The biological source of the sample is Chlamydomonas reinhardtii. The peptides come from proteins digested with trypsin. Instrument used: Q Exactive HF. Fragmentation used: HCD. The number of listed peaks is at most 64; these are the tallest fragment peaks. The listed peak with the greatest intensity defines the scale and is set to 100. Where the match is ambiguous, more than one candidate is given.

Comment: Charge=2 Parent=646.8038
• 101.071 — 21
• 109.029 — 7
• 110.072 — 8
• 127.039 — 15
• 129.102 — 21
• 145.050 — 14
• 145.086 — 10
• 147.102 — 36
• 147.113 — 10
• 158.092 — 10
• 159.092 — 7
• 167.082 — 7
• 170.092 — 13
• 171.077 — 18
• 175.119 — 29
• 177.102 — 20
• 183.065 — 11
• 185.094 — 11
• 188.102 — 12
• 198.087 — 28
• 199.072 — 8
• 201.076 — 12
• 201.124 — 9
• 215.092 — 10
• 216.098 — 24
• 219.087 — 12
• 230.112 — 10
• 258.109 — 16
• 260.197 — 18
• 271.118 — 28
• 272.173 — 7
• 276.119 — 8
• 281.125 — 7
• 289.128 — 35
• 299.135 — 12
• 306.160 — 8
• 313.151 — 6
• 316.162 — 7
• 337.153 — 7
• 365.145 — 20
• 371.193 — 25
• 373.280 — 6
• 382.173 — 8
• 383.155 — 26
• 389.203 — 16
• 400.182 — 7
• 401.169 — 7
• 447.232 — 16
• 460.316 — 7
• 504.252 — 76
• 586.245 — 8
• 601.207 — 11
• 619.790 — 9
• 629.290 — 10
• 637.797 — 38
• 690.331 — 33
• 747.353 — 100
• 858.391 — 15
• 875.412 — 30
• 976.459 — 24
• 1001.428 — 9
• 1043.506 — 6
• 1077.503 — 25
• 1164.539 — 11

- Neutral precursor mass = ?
  1291.593 Da; that is (m/z − 1.00728) times 2.

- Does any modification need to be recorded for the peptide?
  No modifications to list.

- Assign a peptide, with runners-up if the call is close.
  QSTTQGWGGGGTR
Match probability: 0.99

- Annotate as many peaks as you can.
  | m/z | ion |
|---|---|
| 101.071 | a1 |
| 158.092 | y1-NH3 |
| 159.092 | imm(W) |
| 175.119 | y1 |
| 188.102 | a2 |
| 198.087 | b2-H2O |
| 199.072 | b2-NH3 |
| 216.098 | b2 |
| 230.112 | internal-TQ |
| 299.135 | b3-H2O |
| 316.162 | y3-NH3 |
| 337.153 | y7-NH3 2+ |
| 400.182 | b4-H2O |
| 401.169 | b4-NH3 |
| 447.232 | y5 |
| 504.252 | y6 |
| 586.245 | b6-NH3 |
| 637.797 | parent-H2O 2+ |
| 690.331 | y7 |
| 747.353 | y8 |
| 858.391 | y9-NH3 |
| 875.412 | y9 |
| 976.459 | y10 |
| 1077.503 | y11 |
| 1164.539 | y12 |

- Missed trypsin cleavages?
  No.

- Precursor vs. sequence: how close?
  The theoretical value, m/z 646.8025, yields a relative error of +1.9 ppm.

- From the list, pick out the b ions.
  b2.